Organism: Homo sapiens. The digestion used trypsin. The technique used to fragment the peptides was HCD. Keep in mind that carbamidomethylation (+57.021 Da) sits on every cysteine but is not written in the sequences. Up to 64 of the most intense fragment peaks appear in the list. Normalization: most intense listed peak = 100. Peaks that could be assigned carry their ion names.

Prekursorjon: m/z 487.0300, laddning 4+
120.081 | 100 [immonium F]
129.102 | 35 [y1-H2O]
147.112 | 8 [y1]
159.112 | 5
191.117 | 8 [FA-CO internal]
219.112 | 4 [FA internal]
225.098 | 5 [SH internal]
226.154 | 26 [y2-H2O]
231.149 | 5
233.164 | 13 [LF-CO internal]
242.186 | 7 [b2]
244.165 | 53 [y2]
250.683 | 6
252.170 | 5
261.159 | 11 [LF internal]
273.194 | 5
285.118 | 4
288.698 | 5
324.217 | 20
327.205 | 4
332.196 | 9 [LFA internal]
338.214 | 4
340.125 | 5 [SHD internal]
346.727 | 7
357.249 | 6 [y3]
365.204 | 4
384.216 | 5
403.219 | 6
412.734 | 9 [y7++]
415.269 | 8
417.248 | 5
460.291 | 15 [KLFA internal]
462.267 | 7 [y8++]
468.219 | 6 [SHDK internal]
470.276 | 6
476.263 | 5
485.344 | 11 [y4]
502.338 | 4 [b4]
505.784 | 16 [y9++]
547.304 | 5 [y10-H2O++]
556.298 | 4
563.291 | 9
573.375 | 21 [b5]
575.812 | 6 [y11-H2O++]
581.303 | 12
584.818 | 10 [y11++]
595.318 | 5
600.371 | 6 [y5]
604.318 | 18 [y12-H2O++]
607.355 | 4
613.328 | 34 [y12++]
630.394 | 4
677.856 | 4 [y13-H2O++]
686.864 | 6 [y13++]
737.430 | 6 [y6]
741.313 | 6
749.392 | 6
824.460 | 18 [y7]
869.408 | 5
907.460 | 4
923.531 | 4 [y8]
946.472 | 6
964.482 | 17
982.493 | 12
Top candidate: LKLFAFGGTSVSHDKLPK
Confidence: probable
Molecular formula: C91H145N23O24
Mass error: +3.9 ppm
Bond coverage: 14 of 17
Protein: Ectoderm-neural cortex protein 1 (ENC1, O14682)
Taxon: Homo sapiens
Neutral mass: 1944.091 Da
Order not shown by the fragments: L1-K2, L3-F4, G8-T9